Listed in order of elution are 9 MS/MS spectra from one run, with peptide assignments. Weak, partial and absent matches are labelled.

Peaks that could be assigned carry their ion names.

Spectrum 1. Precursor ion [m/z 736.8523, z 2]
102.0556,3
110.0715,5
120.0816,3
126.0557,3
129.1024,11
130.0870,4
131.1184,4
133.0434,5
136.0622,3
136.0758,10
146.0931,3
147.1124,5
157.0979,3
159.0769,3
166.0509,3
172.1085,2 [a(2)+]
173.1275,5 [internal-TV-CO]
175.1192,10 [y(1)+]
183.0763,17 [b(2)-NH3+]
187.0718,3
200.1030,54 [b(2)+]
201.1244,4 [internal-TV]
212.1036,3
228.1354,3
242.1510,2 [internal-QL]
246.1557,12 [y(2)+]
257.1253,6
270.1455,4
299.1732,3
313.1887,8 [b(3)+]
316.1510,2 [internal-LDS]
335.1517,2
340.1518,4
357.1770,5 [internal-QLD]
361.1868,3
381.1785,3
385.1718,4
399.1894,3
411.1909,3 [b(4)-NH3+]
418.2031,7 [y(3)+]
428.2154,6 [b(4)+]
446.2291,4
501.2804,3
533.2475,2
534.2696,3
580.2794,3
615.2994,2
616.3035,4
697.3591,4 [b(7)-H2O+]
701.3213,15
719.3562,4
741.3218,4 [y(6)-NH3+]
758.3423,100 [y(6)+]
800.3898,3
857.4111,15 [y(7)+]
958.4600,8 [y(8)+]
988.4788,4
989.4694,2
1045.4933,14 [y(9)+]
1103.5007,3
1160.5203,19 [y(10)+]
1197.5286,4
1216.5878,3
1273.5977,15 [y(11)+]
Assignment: AQLDSTVPQDD[Carbamidomethyl]AR
Confidence: tentative
Alternatives: AQLDSTVPQD[Carbamidomethyl]DAR (speculative)
These differ only in where the modification sits.

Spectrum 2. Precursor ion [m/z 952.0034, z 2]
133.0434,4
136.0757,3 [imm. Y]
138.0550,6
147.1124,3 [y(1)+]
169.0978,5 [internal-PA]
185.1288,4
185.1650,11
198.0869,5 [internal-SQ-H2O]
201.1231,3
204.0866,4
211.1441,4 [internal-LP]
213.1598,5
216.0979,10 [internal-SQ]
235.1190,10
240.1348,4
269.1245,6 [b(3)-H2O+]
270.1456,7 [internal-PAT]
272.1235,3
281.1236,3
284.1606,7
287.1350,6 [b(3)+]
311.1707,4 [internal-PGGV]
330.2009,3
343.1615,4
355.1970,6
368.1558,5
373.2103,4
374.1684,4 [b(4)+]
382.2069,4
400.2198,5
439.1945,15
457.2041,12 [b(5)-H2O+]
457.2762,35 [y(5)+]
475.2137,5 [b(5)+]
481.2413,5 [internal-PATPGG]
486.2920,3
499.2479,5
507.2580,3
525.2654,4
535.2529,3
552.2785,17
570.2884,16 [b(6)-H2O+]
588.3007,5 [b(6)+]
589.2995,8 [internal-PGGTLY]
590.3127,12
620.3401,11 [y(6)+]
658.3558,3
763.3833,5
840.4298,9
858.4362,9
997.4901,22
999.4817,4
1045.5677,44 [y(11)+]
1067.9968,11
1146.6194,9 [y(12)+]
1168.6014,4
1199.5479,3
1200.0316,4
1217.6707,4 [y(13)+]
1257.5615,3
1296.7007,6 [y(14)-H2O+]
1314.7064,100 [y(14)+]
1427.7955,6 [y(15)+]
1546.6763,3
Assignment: ASQSTLPATPGGTLYPGGVK picked at isotope +1
Confidence: firm
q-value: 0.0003

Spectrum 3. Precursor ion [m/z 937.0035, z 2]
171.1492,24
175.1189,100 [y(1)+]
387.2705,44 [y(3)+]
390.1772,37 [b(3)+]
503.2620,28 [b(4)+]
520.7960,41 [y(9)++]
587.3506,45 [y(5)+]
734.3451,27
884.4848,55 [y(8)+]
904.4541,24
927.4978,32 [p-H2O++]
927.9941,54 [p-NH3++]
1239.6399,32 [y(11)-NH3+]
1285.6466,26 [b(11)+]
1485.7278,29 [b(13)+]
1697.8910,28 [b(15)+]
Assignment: FNQLLSERPAEAEVLR picked at isotope +1
Confidence: good
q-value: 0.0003

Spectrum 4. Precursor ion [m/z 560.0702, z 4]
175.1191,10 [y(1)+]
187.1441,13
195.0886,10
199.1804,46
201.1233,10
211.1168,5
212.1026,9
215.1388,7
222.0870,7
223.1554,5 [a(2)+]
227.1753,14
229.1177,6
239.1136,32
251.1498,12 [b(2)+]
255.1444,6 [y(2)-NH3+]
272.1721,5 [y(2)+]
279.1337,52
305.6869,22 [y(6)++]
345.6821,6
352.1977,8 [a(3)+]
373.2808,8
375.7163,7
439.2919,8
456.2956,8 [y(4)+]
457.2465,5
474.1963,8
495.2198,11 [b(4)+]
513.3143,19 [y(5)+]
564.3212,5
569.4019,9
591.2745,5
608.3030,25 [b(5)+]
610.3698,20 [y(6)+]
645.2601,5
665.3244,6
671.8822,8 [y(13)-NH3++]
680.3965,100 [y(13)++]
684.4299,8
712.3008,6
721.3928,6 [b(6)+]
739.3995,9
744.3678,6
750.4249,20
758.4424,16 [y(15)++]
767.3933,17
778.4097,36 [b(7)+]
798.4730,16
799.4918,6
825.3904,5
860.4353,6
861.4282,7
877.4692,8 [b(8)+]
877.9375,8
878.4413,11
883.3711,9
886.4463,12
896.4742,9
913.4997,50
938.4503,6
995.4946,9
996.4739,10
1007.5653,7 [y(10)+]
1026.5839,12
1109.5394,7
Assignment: HLEDLLGVPVRPSVNPGALPR picked at isotope +1
Confidence: firm
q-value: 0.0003

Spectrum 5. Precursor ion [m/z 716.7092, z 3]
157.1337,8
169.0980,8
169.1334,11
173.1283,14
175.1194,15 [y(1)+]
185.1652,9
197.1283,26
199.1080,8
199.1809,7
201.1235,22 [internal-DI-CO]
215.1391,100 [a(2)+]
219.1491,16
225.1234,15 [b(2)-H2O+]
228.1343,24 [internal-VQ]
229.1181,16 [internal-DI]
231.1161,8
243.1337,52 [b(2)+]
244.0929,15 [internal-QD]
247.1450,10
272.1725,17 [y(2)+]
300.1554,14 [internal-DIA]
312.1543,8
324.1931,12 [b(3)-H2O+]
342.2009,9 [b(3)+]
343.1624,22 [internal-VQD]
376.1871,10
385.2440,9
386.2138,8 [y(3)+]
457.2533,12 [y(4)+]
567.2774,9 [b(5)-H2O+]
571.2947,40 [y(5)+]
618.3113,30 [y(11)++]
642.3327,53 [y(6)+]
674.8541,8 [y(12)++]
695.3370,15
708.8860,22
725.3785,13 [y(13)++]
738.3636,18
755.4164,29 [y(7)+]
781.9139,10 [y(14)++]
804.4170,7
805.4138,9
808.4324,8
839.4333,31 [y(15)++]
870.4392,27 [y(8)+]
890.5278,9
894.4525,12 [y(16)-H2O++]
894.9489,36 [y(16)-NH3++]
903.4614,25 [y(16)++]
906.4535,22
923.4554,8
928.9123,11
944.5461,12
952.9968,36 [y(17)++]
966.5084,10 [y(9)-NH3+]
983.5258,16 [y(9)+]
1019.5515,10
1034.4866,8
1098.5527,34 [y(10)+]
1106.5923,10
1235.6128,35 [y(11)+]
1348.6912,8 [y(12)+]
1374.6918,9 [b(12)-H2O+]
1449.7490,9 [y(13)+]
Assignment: EIVQDITLHDLDIANANPR picked at isotope +1
Confidence: firm
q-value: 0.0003

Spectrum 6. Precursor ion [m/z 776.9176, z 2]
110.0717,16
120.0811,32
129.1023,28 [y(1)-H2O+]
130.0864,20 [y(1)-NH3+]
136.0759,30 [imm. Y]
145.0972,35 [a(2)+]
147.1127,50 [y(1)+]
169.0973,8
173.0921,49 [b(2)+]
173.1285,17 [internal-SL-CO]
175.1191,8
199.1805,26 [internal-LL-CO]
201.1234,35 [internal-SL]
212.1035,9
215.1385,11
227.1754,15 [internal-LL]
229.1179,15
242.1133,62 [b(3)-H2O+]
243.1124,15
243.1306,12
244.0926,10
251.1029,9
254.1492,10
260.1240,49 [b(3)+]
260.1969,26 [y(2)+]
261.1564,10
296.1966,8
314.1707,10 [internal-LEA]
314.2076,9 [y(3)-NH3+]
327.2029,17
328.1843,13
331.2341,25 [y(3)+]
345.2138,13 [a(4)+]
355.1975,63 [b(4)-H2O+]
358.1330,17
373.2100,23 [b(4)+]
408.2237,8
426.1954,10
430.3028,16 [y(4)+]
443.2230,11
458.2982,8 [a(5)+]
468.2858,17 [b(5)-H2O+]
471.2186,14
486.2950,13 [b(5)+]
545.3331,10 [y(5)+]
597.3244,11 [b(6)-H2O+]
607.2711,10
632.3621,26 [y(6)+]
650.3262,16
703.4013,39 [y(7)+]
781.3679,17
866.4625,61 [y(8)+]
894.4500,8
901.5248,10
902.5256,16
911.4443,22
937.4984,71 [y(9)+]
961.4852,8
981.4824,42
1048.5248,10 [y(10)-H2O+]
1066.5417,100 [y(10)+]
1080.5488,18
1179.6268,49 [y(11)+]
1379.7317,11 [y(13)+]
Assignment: TASLLEAYASDVALK picked at isotope +1
Confidence: firm
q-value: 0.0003

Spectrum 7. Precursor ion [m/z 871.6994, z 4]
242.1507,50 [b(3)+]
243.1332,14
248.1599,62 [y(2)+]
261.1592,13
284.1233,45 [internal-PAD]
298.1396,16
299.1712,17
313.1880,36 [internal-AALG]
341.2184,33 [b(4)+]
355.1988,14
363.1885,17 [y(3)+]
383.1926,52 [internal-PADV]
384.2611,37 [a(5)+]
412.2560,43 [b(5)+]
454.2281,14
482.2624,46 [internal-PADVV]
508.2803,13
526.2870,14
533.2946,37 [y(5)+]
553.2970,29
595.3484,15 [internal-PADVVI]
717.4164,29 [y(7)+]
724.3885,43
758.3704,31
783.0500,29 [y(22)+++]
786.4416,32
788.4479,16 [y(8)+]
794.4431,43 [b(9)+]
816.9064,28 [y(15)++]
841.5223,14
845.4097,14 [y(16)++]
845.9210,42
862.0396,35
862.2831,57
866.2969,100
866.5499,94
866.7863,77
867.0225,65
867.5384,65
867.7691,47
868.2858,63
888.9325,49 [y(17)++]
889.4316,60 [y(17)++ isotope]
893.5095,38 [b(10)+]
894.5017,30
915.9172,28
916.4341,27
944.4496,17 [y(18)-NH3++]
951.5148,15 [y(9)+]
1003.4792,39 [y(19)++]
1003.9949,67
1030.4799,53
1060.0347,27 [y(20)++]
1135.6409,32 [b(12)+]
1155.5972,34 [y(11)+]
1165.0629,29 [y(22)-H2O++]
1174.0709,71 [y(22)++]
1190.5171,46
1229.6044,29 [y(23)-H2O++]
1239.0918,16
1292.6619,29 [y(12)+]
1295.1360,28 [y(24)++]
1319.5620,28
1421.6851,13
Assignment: AGIVAPADVVIEPMLTQSGPDQHGFYAALGIDTK picked at isotope +2
Confidence: firm
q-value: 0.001

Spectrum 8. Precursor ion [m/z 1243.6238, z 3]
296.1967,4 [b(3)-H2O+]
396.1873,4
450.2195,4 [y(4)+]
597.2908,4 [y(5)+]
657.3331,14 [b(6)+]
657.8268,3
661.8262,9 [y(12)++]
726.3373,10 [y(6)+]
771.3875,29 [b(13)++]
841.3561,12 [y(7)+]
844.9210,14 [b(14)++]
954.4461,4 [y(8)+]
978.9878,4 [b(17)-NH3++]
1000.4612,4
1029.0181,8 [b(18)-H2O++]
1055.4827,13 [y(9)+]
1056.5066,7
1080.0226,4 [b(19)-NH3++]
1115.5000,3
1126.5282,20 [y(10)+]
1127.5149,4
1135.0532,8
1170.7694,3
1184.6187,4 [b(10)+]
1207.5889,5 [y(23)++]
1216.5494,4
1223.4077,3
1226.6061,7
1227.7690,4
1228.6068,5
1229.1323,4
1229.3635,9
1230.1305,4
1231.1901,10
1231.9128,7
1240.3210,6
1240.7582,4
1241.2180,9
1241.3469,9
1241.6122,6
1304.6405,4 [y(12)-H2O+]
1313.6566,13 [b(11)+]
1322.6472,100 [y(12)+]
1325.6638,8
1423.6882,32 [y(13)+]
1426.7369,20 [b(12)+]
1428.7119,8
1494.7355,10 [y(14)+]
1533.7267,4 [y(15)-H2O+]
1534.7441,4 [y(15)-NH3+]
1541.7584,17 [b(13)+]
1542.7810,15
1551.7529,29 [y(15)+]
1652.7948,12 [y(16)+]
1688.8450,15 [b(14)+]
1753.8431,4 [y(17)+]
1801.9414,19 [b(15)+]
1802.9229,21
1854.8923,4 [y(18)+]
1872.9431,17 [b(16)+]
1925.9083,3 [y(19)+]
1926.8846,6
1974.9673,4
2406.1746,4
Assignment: ITVIDDIEREEIDFIATTTGATPVATIDEFTSDK picked at isotope +2
Confidence: firm
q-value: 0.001

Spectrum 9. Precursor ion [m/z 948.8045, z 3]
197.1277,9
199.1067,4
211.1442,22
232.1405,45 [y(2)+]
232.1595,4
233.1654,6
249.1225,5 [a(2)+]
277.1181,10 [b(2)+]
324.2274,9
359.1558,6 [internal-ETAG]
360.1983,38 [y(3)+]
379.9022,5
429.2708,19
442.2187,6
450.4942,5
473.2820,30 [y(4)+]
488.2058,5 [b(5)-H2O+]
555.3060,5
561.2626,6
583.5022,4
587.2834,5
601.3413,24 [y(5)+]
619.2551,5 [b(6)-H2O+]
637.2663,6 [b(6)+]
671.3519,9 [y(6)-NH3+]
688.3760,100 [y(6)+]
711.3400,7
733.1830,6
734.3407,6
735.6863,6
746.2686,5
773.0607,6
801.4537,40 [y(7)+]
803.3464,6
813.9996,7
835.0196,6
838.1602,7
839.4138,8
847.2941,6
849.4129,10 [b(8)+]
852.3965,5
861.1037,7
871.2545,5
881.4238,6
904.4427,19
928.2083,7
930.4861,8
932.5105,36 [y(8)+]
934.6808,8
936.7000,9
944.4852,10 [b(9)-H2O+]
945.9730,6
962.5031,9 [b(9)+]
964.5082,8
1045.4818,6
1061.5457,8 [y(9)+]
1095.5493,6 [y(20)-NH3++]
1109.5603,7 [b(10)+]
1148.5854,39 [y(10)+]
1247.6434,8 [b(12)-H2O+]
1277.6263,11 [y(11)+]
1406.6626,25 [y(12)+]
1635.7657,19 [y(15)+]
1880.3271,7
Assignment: FETAGMVLLFVGTAEESEMLSQIQGR picked at isotope +1
Confidence: firm
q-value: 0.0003

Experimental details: Organism of origin: Giardia lamblia ATCC 50803. Experimental condition: material: trophozoite cells; medium: TYI-S-33; strain: WB-C6; genotype: parental, metronidazole sensitive. Cleaved with trypsin. The mass spectrometer used was Q Exactive Plus, with HCD as the fragmentation method.